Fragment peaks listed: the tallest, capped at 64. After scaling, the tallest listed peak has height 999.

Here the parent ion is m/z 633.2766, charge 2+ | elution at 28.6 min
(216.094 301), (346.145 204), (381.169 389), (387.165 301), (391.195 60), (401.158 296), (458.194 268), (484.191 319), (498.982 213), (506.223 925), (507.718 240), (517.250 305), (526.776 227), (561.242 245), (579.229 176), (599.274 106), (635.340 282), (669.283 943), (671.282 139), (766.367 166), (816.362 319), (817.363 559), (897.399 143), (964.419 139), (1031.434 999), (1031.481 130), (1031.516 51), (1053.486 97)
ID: AYSQFYDSER [very strong]
Mods: none
Share of listed intensity explained: 41%
Bonds covered: 5 of 9
Measured neutral mass: 1264.539 Da
Annotation:
m/z 391.195: y3
m/z 506.223: y4
m/z 507.718: y8-NH3++
m/z 669.283: y5
m/z 816.362: y6
m/z 1031.434: y8

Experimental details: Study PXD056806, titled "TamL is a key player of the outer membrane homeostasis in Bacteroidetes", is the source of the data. The sample originates from Flavobacterium johnsoniae. The protease used was trypsin. Source instrument: timsTOF Pro.